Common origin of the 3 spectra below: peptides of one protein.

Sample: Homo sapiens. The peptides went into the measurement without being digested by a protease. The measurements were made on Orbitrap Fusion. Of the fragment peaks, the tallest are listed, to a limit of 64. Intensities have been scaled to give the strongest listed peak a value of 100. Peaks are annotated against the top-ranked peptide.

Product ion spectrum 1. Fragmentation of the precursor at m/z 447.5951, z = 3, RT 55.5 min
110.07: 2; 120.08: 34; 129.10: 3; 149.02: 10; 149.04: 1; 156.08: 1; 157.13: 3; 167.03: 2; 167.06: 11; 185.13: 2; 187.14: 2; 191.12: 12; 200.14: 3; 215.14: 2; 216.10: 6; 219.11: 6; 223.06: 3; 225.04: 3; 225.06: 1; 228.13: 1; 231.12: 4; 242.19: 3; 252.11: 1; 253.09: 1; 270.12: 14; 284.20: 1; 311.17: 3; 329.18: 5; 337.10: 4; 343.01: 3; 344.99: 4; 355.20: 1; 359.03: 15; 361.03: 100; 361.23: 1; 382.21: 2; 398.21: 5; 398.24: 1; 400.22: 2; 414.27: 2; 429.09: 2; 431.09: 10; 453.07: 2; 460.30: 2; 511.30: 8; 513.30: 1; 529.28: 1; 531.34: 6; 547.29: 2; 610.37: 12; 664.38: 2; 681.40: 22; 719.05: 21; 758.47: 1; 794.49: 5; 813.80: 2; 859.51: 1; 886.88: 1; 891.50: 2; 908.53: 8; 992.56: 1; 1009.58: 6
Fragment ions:
110.07 imm(H)
120.08 imm(F)
191.12 a2
219.11 b2
252.11 y2-H2O
253.09 y2-NH3
270.12 y2
284.20 internal IAV
311.17 internal LTN-H2O
329.18 internal LTN
398.21 y3
398.24 internal NIAV
400.22 internal ALTN
511.30 y4
529.28 b5-H2O
547.29 b5
610.37 y5
664.38 y6-NH3
681.40 y6
794.49 y7
891.50 y8-NH3
908.53 y8
992.56 y9-NH3
1009.58 y9
Peptide: FALTNIAVLKHN
ID confidence: 99%
Competing matches: none found

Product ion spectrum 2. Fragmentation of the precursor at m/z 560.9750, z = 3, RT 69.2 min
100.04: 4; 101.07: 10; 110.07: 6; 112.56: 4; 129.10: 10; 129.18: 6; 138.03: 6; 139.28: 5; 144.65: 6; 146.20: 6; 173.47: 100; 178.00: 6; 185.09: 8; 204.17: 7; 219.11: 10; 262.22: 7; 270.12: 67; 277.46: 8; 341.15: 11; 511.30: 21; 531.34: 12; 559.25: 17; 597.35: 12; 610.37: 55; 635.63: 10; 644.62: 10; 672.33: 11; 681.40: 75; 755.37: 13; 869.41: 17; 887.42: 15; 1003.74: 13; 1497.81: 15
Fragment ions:
101.07 imm(Q)
110.07 imm(H)
185.09 a2
219.11 internal FA
270.12 y2
341.15 b3
511.30 y4
559.25 b5
597.35 y11²⁺
610.37 y5
672.33 b6
681.40 y6
755.37 b7-H2O
869.41 b8-H2O
887.42 b8
Peptide: DPQFALTNIAVLKHN
ID confidence: 99%
Competing matches: none found

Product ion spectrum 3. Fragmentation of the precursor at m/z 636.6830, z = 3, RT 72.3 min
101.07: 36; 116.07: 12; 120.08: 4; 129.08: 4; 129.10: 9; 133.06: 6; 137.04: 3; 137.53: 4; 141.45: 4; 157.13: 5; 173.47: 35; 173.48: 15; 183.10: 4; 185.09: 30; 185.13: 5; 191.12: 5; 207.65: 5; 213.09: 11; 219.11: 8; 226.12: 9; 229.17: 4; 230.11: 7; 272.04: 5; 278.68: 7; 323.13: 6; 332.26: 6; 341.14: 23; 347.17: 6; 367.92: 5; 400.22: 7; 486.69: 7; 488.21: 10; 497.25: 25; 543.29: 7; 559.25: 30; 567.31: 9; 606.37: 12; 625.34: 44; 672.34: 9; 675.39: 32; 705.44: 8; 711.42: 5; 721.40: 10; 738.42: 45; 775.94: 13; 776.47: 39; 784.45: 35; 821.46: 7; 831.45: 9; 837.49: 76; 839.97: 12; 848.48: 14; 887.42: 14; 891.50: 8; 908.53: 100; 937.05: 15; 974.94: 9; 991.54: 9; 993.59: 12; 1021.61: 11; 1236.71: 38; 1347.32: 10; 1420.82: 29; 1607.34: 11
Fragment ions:
101.07 imm(Q)
120.08 imm(F)
133.06 y1
157.13 internal AL-CO
185.09 a2
185.13 internal AL
191.12 internal FA-CO
213.09 b2
219.11 internal FA
226.12 internal PQ
323.13 b3-H2O
341.14 b3
347.17 internal QFA
400.22 internal ALTN
488.21 b4
497.25 y4
559.25 b5
625.34 y5
672.34 b6
675.39 y12²⁺
721.40 y6-NH3
738.42 y6
775.94 y14-NH3²⁺
784.45 y14²⁺
837.49 y7
839.97 y15-NH3²⁺
848.48 y15²⁺
887.42 b8
891.50 y8-NH3
908.53 y8
1021.61 y9
1236.71 y11
1420.82 y13
Peptide: DPQFALTNIAVLKHNLN
ID confidence: 99%
Competing matches: none found

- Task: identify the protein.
  HLA class II histocompatibility antigen, DQ alpha 1 chain (HLA-DQA1, P01909).

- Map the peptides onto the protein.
  DPQFALTNIAVLKHN (80-94), DPQFALTNIAVLKHNLN (80-96), FALTNIAVLKHN (83-94).

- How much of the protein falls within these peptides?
  They account for 17 of the protein's 254 residues (7%).